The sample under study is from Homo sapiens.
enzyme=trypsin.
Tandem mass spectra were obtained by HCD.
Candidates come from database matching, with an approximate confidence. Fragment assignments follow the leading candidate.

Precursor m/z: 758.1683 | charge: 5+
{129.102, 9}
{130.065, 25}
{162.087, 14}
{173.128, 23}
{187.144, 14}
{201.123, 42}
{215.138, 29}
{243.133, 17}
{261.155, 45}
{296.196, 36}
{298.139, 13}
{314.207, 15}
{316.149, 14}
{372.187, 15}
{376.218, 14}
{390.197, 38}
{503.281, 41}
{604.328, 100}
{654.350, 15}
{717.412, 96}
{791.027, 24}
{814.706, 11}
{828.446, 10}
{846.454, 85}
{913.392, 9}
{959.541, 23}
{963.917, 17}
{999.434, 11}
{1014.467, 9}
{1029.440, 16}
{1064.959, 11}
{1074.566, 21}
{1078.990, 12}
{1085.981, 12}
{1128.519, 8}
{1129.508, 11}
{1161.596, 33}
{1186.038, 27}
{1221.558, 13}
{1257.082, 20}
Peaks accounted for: 129.10 y1-H2O | 173.13 a2 | 187.14 internal IT-CO | 201.12 b2 | 215.14 internal IT | 243.13 internal LE | 261.16 y3 | 296.20 b3-H2O | 298.14 internal LSD-H2O | 314.21 b3 | 316.15 internal LSD | 372.19 y4-H2O | 390.20 y4 | 503.28 y5 | 604.33 y6 | 717.41 y7 | 791.03 b21+++ | 814.71 b22+++ | 828.45 y8-H2O | 846.45 y8 | 959.54 y9 | 1014.47 b18++ | 1074.57 y10 | 1078.99 b19++ | 1128.52 b20++ | 1161.60 y11 | 1186.04 b21++ | 1221.56 b22++ | 1257.08 b23++
ID: LSIMTSENHLNNSDKEVDEVDAALSDLEITLEGGK, almost certain, 99%
Mods: none; Monoisotopic mass: 3785.8153 Da; Bonds covered: 17 of 34; From protein: Fermitin family homolog 2 (FERMT2, Q96AC1); Species: Homo sapiens; Precursor neutral mass: 3785.805 Da; Order taken from the database: L1-S2, M4-D18, G33-K35